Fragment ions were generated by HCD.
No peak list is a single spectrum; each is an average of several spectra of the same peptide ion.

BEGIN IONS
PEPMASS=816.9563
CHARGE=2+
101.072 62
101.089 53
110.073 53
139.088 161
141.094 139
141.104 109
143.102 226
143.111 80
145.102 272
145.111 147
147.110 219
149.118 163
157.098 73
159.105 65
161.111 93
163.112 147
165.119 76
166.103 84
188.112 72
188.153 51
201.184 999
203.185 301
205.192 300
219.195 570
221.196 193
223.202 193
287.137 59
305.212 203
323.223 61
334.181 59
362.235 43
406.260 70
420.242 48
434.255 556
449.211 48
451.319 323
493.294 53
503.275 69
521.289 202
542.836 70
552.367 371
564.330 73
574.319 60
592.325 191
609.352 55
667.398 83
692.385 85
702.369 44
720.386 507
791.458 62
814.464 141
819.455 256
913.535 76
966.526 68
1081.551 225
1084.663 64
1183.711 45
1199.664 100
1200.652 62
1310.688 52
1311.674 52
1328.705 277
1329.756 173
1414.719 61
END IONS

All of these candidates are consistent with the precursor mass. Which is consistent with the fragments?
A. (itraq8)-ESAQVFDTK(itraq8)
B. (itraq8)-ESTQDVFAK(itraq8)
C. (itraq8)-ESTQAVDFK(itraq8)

A, peptide (itraq8)-ESAQVFDTK(itraq8). b and y ions matched to peaks: 13 for A, 4 for B and 4 for C.

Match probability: 99%
Explained peaks: Q immonium at 101.07; int SAQ at 287.14; intact tag at 305.21; a1 at 406.26; b1 at 434.26; y1 at 451.32; a2 at 493.29; b2-H2O at 503.28; b2 at 521.29; y2 at 552.37; a3 at 564.33; b3-H2O at 574.32; b3 at 592.33; y3 at 667.40; a4 at 692.39; b4-H2O at 702.37; b4 at 720.39; a5 at 791.46; y4 at 814.46; b5 at 819.46; y5 at 913.54; b6 at 966.53; b7 at 1081.55; y8 at 1199.66; y8 isotope at 1200.65